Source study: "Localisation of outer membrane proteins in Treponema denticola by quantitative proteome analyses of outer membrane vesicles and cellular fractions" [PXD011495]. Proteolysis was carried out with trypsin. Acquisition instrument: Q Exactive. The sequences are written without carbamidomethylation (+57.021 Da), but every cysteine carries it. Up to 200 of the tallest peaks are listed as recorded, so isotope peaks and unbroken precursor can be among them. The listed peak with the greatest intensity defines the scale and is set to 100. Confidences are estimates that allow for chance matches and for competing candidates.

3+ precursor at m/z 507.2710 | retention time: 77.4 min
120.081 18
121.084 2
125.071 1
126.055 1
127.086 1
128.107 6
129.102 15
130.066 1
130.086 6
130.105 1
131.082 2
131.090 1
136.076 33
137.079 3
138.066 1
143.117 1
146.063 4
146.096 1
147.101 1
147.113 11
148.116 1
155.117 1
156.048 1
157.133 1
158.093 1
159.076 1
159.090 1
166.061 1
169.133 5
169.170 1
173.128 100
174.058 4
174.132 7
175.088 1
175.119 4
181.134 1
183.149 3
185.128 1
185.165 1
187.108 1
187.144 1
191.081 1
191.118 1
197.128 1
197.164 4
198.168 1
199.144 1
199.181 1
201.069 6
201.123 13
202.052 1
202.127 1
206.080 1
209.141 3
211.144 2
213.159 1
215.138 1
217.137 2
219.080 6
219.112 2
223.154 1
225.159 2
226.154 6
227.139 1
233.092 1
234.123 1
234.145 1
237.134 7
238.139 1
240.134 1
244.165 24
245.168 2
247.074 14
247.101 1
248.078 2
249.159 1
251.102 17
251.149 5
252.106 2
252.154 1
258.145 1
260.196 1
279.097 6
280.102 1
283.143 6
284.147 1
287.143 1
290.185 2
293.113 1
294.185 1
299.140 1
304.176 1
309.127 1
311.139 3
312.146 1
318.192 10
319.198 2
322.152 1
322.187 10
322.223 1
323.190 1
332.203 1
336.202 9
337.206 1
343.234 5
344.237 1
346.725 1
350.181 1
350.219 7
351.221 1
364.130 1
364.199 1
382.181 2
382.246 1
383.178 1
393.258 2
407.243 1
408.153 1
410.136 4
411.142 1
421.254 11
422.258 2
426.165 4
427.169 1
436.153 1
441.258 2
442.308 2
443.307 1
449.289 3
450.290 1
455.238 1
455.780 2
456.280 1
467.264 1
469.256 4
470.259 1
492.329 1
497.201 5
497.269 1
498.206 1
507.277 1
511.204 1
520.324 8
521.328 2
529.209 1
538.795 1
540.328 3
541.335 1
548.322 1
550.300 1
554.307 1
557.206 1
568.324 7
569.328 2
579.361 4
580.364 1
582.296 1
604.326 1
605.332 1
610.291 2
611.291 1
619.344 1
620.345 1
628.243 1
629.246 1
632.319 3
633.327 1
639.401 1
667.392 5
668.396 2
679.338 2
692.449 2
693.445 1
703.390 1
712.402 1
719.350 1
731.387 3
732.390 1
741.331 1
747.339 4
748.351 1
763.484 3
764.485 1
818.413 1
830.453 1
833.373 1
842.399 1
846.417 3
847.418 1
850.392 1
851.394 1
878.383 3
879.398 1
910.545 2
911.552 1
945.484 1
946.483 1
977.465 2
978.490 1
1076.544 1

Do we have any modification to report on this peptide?
Nope.

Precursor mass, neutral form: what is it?
Computed: 1518.791 Da. Method: (m/z − 1.00728) × 3.

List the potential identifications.
SLMDYFAIHVVPK (0.99)

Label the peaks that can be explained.
147.11 (y1); 244.17 (y2); 343.23 (y3); 442.31 (y4); 579.36 (y5); 290.19 (y5++); 692.45 (y6); 346.73 (y6++); 763.48 (y7); 382.25 (y7++); 910.55 (y8); 455.78 (y8++); 201.12 (b2); 129.10 (y1-H2O); 130.09 (y1-NH3); 226.15 (y2-H2O); 227.14 (y2-NH3); 173.13 (a2); 157.13 (int AI-CO); 169.13 (int VP-CO); 185.13 (int AI); 191.12 (int FA-CO); 197.13 (int VP); 199.14 (int VV); 209.14 (int HV-CO); 219.08 (int MD-CO); 219.11 (int FA); 223.15 (int IH-CO); 237.13 (int HV); 247.07 (int MD); 251.10 (int DY-CO); 251.15 (int IH); 279.10 (int DY); 283.14 (int YF-CO); 311.14 (int YF); 322.19 (int AIH); 336.20 (int HVV); 350.22 (int IHV); 410.14 (int MDY); 421.25 (int AIHV); 426.17 (int DYF); 449.29 (int IHVV); 469.26 (int FAIH); 497.20 (int DYFA); 557.21 (int MDYF); 120.08 (immonium F); 136.08 (immonium Y); 121.08 (immonium F isotope); 130.11 (y1-H2O isotope); 131.09 (y1-NH3 isotope); 137.08 (immonium Y isotope); 148.12 (y1 isotope); 174.13 (a2 isotope); 202.13 (b2 isotope); 238.14 (int HV isotope); 245.17 (y2 isotope); 248.08 (int MD isotope); 252.11 (int DY-CO isotope); 252.15 (int IH isotope); 280.10 (int DY isotope); 284.15 (int YF-CO isotope); 323.19 (int AIH isotope); 337.21 (int HVV isotope); 344.24 (y3 isotope); 351.22 (int IHV isotope); 411.14 (int MDY isotope); 422.26 (int AIHV isotope); 427.17 (int DYF isotope); 443.31 (y4 isotope); 450.29 (int IHVV isotope); 456.28 (y8++ isotope); 470.26 (int FAIH isotope); 498.21 (int DYFA isotope); 580.36 (y5 isotope); 764.49 (y7 isotope); 911.55 (y8 isotope)

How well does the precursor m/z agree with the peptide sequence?
Error +0.5 ppm vs. calculated m/z 507.2708.